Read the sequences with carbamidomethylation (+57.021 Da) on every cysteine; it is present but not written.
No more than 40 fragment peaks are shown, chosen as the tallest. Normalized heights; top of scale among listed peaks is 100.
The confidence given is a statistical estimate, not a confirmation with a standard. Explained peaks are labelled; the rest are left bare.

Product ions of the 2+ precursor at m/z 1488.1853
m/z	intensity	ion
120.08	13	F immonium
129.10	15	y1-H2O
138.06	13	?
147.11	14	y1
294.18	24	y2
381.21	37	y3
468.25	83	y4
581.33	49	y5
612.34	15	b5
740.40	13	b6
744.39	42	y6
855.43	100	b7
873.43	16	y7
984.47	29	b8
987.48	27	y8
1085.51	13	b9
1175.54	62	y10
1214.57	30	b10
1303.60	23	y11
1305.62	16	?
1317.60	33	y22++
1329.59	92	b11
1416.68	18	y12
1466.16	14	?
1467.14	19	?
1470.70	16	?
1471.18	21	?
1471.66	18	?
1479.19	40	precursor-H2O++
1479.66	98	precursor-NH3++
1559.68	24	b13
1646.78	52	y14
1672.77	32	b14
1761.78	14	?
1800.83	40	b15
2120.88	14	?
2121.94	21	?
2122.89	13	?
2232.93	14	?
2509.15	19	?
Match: LLDRNQDETEDTELQGMNEYLSSFK
How sure: very high
Matched intensity: 83% | Backbone bonds with an ion: 19 of 24 | Protein: Chromodomain-helicase-DNA-binding protein 4 (CHD4, Q14839) | Position in protein: 1257-1281 | Order not shown by the fragments: L1-D3, R4-N5, T12-E13, G16-M17

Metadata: This one is from Homo sapiens. Conditions of this sample: extract: whole proteome; method: triplex SILAC (light/medium/heavy), basic reversed-phase fractionation, Q Exactive; silac mix: light DMSO, medium lenalidomide 1 uM, heavy lenalidomide 10 uM; fraction: 05. Peptides were generated by digestion with trypsin. Precursor fragmentation: HCD.